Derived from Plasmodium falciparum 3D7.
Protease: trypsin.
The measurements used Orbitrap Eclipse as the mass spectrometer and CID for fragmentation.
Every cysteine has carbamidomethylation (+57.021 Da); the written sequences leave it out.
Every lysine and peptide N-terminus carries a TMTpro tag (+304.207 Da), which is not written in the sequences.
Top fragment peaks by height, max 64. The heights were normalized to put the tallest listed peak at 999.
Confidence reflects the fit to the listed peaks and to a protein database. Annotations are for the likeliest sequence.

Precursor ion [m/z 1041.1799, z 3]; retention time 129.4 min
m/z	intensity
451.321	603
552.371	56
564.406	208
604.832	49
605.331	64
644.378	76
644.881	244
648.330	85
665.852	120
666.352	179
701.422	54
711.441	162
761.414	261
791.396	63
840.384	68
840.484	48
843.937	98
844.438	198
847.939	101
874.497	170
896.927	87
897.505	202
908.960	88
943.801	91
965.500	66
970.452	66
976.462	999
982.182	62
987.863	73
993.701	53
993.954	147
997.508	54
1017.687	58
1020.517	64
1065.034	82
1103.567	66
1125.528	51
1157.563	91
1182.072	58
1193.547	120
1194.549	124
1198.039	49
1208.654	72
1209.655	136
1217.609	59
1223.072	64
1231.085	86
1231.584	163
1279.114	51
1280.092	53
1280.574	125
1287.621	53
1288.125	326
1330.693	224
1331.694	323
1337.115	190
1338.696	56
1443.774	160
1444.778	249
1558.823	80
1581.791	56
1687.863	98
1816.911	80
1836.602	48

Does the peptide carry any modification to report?
Yes, report phosphorylation on S15 and oxidation on M19.

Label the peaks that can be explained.
y1 = 451.321, y2 = 564.406, y3 = 711.441, y4 = 840.484, y5 = 897.505, y7 = 1193.547, b3 = 648.330, b4 = 761.414, b5 = 874.497, b7 = 1103.567, b8 = 1217.609, b9 = 1330.693, b10 = 1443.774, y8-H3PO4 = 1208.654, y8-H3PO4^2+ = 604.832, y8-H3PO4^2+ iso1 = 605.331, y7 iso1 = 1194.549, b9 iso1 = 1331.694, b10 iso1 = 1444.778

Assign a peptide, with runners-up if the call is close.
{"NNDILNDNILNEELS(+79.97)EGEM(+15.99)IK": "99%"}